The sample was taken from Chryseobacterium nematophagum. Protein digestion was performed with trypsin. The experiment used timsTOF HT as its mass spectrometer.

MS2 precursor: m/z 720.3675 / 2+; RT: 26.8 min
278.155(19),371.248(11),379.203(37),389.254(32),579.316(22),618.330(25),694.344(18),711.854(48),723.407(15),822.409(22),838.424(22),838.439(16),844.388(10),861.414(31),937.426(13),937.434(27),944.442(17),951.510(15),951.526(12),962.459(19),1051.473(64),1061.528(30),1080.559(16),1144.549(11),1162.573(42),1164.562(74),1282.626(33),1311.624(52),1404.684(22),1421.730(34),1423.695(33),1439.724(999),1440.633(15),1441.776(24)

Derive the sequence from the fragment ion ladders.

Precursor m/z = 720.3675, charge = 2+, neutral mass = 1438.720 Da.

The y-ion series, read from the C-terminus, with a start of 19.018 (water plus a proton):
y2 278.155: +259.137 = possibly K + M (order not shown)
y3 379.203: +101.048 = T
y5 579.316: +200.113 = possibly L/I + S, or T + V (order not shown)
y6 694.344: +115.028 = D
y7 822.409: +128.065 = Q
y8 937.426: +115.017 = D
y9 1051.473: +114.047 = N
y10 1164.562: +113.089 = L/I
y11 1311.624: +147.062 = F
The gap from the last y ion to the whole peptide (MH+) is 128.10, which corresponds to K

The b series goes from the N-terminus, and its starting value is a proton (1.007):
b ion 389.254: +388.247 = residues left unassigned
b ion 618.330: +229.076 = possibly D + N (order not shown)
b ion 861.414: +243.084 = possibly D + Q, or E + N, or G + W (order not shown)
b ion 962.459: +101.045 = T
b ion 1061.528: +99.069 = V
b ion 1162.573: +101.045 = T
Interval from the last b ion to the full peptide (MH+ less H2O): 259.14 = possibly K + M (order not shown)

Partial sequence: KFLNDQDTVT<259.137>. L is written for L/I.

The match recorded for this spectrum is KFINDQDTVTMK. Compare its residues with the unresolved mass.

MK weighs 259.135, for the gap of 259.137.
Its calculated mass is 1438.713 Da, and the precursor gives 1438.720.

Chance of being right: 99%
Annotated peaks:
278.155: y2
371.248: b3-H2O
379.203: y3
389.254: b3
579.316: y5
618.330: b5
694.344: y6
711.854: prec-NH3(2+)
822.409: y7
844.388: b7-NH3
861.414: b7
937.426: y8
944.442: b8-H2O
962.459: b8
1051.473: y9
1061.528: b9
1144.549: b10-H2O
1162.573: b10
1164.562: y10
1311.624: y11
1439.724: prec